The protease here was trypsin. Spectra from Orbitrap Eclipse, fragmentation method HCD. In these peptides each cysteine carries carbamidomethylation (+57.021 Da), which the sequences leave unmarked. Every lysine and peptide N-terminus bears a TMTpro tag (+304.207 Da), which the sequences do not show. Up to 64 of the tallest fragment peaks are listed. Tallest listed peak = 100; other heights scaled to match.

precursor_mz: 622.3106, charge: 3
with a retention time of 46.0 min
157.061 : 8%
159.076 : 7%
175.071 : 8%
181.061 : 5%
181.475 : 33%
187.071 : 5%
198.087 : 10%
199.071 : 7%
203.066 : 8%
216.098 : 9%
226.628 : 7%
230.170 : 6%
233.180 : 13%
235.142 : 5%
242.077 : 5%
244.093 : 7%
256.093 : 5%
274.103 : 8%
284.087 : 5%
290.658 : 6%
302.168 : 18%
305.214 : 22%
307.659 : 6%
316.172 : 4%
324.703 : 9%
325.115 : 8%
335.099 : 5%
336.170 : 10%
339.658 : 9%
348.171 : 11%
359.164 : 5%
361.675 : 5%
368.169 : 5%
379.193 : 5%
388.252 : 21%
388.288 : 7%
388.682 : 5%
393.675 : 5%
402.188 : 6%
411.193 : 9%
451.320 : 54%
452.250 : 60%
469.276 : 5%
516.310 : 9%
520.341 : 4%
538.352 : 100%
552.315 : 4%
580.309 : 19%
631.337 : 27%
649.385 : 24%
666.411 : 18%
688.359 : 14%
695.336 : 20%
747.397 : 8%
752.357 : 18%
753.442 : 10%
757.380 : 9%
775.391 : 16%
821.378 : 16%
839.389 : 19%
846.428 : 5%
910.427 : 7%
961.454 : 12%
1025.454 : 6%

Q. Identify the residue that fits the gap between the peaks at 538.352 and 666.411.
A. Peak-to-peak difference 128.059; matches glutamine (Q), residue mass 128.059.

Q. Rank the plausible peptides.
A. M[+15.9949]QDGSADSSQSK
Confidence: firm, 99%

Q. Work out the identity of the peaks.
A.
mz,ion
451.320,y1
538.352,y2
666.411,y3
753.442,y4
452.250,b1
580.309,b2
695.336,b3
752.357,b4
839.389,b5
910.427,b6
1025.454,b7
520.341,y2-H2O
649.385,y3-NH3
324.703,y3-H2O++
516.310,b2-CH4SO
631.337,b3-CH4SO
688.359,b4-CH4SO
775.391,b5-CH4SO
821.378,b5-H2O
846.428,b6-CH4SO
961.454,b7-CH4SO
552.315,a2
157.061,int SS-H2O
159.076,int SA
175.071,int SS
187.071,int AD
198.087,int SQ-H2O
203.066,int DS
216.098,int SQ
244.093,int QD
256.093,int SAD-H2O
274.103,int SAD
305.214,cleaved tag

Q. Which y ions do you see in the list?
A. y1, y2, y3 and y4.

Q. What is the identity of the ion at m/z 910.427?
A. m/z 910.427 corresponds to b6, i.e. the first 6 residues (MQDGSA), charge 1+.

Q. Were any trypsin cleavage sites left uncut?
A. Zero missed sites.